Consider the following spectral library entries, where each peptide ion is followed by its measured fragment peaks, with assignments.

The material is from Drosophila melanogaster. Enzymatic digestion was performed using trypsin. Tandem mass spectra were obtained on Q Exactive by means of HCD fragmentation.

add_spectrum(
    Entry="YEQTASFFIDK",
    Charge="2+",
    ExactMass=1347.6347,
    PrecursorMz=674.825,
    mass=[101.071, 102.055, 110.071, 119.049, 120.081, 126.055, 126.091, 129.066, 129.102, 130.086, 136.076, 147.044, 147.112, 159.092, 171.112, 175.119, 185.092, 185.164, 202.086, 207.112, 212.102, 213.087, 213.159, 226.118, 230.113, 233.092, 235.108, 240.097, 244.129, 250.118, 258.108, 262.139, 265.118, 288.134, 293.112, 295.144, 323.134, 341.145, 353.146, 371.152, 375.223, 377.185, 382.175, 389.182, 421.171, 425.215, 453.212, 500.213, 518.225, 519.257, 519.764, 522.291, 523.300, 536.246, 634.302, 664.304, 669.359, 736.358, 756.390, 827.428, 928.475, 1030.455, 1039.511, 1056.537],
    relInt=[15, 6, 6, 5, 22, 4, 6, 5, 10, 6, 100, 3, 14, 3, 3, 5, 5, 6, 9, 4, 5, 4, 4, 4, 4, 7, 4, 6, 3, 5, 3, 25, 51, 4, 18, 5, 3, 3, 4, 3, 14, 3, 7, 3, 4, 4, 3, 7, 4, 3, 5, 15, 4, 3, 3, 4, 7, 4, 16, 13, 16, 3, 8, 8],
    ion=["Q immonium", "E immonium", "", "", "F immonium", "", "", "", "y1-H2O", "y1-NH3", "Y immonium", "", "y1", "", "", "", "", "", "", "int. SF-CO", "int. QT-H2O", "", "", "", "int. QT", "", "int. SF", "int. EQ-H2O", "y2-H2O", "", "int. EQ", "y2", "a2", "", "b2", "int. FF", "", "", "", "", "y3", "", "int. SFF", "", "b3", "", "int. ASFF", "", "", "", "y9-H2O++", "y4", "", "", "", "", "y5", "", "y6", "y7", "y8", "", "y9-NH3", "y9"]
)
Reliability: 99%

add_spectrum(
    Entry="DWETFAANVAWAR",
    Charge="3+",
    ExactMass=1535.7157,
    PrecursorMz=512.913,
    mass=[110.071, 120.081, 123.080, 129.102, 130.065, 132.081, 133.086, 136.076, 143.045, 147.112, 149.024, 159.091, 170.060, 175.119, 183.113, 186.087, 186.124, 187.086, 203.121, 213.087, 214.119, 219.112, 221.128, 229.129, 230.130, 240.134, 246.156, 249.123, 256.107, 258.124, 262.140, 267.107, 274.118, 284.103, 302.113, 316.129, 320.160, 360.154, 398.184, 415.207, 431.146, 432.235, 448.221, 486.246, 503.272, 511.250, 532.205, 536.320, 580.282, 602.339, 612.323, 650.364, 661.263, 679.271, 699.358, 716.386, 732.294, 750.306, 763.446, 770.396, 787.423, 841.437, 858.464, 1005.514],
    relInt=[8, 52, 4, 4, 11, 12, 8, 8, 10, 6, 9, 21, 5, 28, 7, 7, 9, 13, 6, 6, 4, 4, 13, 11, 6, 4, 15, 7, 4, 9, 4, 4, 41, 15, 26, 6, 4, 7, 4, 6, 7, 64, 5, 5, 100, 10, 6, 4, 4, 27, 4, 8, 6, 4, 4, 24, 9, 10, 4, 5, 17, 5, 11, 4],
    ion=["", "F immonium", "", "", "", "", "", "", "", "", "", "W immonium", "", "y1", "", "int. AN", "int. NV-CO", "", "", "", "int. NV", "int. FA", "int. TF-CO", "y2-NH3", "int. AW-CO", "", "y2", "int. TF", "", "int. AW", "", "", "a2", "b2-H2O", "b2", "int. WE", "int. TFA", "", "", "y3-NH3", "", "y3", "", "y4-NH3", "y4", "", "b4", "", "", "y5", "", "", "b5-H2O", "b5", "y6-NH3", "y6", "b6-H2O", "b6", "", "y7-NH3", "y7", "y8-NH3", "y8", "y9"]
)
Reliability: 99%

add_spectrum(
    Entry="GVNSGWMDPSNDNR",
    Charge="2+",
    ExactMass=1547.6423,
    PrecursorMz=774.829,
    mass=[110.071, 120.080, 126.091, 129.102, 136.075, 157.061, 157.097, 159.092, 166.097, 174.086, 175.119, 184.072, 185.055, 202.082, 241.094, 244.111, 259.103, 271.139, 272.136, 289.162, 313.151, 314.097, 316.125, 331.124, 345.224, 358.169, 397.183, 404.188, 414.162, 415.192, 417.188, 445.184, 502.208, 518.230, 556.255, 558.311, 573.281, 584.251, 601.270, 605.264, 633.833, 634.329, 668.270, 684.306, 685.291, 702.316, 715.280, 739.391, 782.908, 800.318, 817.343, 838.425, 846.931, 847.442, 848.432, 931.992, 948.382, 989.027, 1073.560, 1074.569, 1134.466, 1191.483, 1278.514, 1392.561],
    relInt=[2, 3, 5, 13, 3, 3, 5, 7, 2, 3, 5, 3, 3, 15, 2, 3, 4, 5, 4, 18, 2, 3, 2, 8, 11, 2, 2, 2, 2, 2, 2, 2, 2, 2, 3, 2, 3, 2, 2, 2, 2, 2, 2, 3, 7, 100, 2, 3, 3, 2, 15, 2, 2, 3, 2, 4, 21, 2, 5, 5, 9, 10, 7, 2],
    ion=["", "", "", "a2", "", "", "b2", "W immonium", "", "int. NS-CO", "y1", "int. NS-H2O", "", "int. NS", "int. NSG-H2O", "", "int. NSG", "b3", "y2-NH3", "y2", "", "", "", "", "", "b4", "b5-H2O", "y3", "int. DPSN", "b5", "", "int. NSGW", "", "y4", "", "", "a6", "b6-NH3", "b6", "y5", "", "", "", "y6-H2O", "y6-NH3", "y6", "b7-NH3", "", "", "y7-NH3", "y7", "", "", "", "", "", "y8", "", "", "", "y9", "y10", "y11", "y12"]
)
Reliability: 99%